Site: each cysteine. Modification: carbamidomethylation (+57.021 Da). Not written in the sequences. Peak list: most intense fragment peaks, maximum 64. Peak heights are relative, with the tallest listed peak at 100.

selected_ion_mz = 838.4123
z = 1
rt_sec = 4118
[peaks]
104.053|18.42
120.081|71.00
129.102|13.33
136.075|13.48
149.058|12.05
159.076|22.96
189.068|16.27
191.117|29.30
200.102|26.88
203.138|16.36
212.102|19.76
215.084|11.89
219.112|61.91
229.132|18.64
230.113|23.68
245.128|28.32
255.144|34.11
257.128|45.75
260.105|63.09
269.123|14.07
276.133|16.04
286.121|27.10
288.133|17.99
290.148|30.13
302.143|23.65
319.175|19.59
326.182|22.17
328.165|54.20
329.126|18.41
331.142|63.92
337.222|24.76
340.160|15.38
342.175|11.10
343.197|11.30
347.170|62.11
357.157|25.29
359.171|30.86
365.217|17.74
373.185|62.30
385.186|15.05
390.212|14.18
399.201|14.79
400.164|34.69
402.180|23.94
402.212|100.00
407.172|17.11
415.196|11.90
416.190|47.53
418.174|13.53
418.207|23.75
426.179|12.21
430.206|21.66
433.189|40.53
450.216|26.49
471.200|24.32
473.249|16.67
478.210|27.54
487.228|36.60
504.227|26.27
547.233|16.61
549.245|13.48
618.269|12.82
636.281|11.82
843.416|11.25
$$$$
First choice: FAAGMASAL
Probability: 90%
Could also be: AFAGAMSLA - 5%
Another sequence also explains some of the peaks.
Modified residues: none | Calculated mass: 837.4055 Da | Explained intensity: 35% | Cleavages seen: 6 of 8 | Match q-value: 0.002 | Source protein: Vasodilator-stimulated phosphoprotein (VASP, P50552) | Residues: 102-110 | Residues the ladder does not order: F1-A2, A8-L9
Matched peaks, taking the likeliest candidate:
ion	m/z
Imm-M	104.05
Imm-F	120.08
a2+	191.12
int. AAG	200.10
y2+	203.14
int. ASA-H2O	212.10
b2+	219.11
int. ASA	230.11
int. AGM	260.11
b3+	290.15
a4+	319.18
int. AAGM	331.14
y4-H2O+	343.20
b4+	347.17
a5+	450.22
b5+	478.21
b6+	549.25
b7-H2O+	618.27
b7+	636.28

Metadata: PMA-differentiated THP-1 cells infected with BCG-GFP; lysis, immunoprecipitation with W6/32 (HLA class I), acid elution, RP-HPLC cleanup into two pooled fractions (odd/even); nanoLC-MS/MS on Orbitrap Fusion Lumos, HCD, searched with no enzyme specificity. Experimental condition: organism: Homo sapiens infected with Mycobacterium bovis BCG; strain: THP-1; material: macrophage-like cells (PMA-differentiated); treatment: infection with BCG-GFP; extract: HLA class I-bound peptides (W6/32 immunoprecipitation); fraction: pooled odd HPLC fractions. The peptides were measured without protease digestion. Spectra were acquired on Orbitrap Fusion Lumos.